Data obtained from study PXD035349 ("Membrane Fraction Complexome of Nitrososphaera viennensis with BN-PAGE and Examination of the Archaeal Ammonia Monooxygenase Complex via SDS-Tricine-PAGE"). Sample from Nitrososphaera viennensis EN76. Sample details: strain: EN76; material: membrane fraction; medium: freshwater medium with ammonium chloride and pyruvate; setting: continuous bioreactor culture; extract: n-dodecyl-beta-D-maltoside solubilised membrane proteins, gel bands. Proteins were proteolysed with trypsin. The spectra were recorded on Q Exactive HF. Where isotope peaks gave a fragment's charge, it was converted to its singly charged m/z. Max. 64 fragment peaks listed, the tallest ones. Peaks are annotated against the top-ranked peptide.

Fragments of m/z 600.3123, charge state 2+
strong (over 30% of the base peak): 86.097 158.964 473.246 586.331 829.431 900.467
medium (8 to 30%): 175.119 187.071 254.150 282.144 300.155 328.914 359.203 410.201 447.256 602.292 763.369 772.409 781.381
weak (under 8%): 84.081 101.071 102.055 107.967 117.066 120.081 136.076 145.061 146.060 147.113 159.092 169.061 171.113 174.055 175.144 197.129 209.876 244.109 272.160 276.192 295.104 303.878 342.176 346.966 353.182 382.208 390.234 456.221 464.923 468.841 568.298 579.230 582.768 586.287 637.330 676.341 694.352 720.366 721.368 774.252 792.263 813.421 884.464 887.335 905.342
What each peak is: y1 (175.119) | y3 (359.203) | y4 (473.246) | y5 (586.331) | y6 (772.409) | y7 (829.431) | y8 (900.467) | b2 (187.071) | b3 (300.155) | y3-NH3 (342.176) | y4-NH3 (456.221) | b2-H2O (169.061) | b3-H2O (282.144) | b4-H2O (353.182) | b5-H2O (410.201) | a1 (102.055) | a3 (272.160) | int. GI (171.113) | int. GW (244.109) | imm. L/I (86.097) | imm. W (159.092)
Peptide matches:
#1 EGIAGWLNPSR | firm, 99%
Mods: none | Theoretical neutral mass: 1198.6095 Da | Precursor mass error: +0.5 ppm | Bond coverage: 8 of 10 | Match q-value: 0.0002 | Source protein: Putative succinate dehydrogenase/fumarate reductase (sdhC, A0A060HLL6) | Residues: 12-22 | Measured neutral mass: 1198.610 Da | Order taken from the database: E1-G2, P9-S10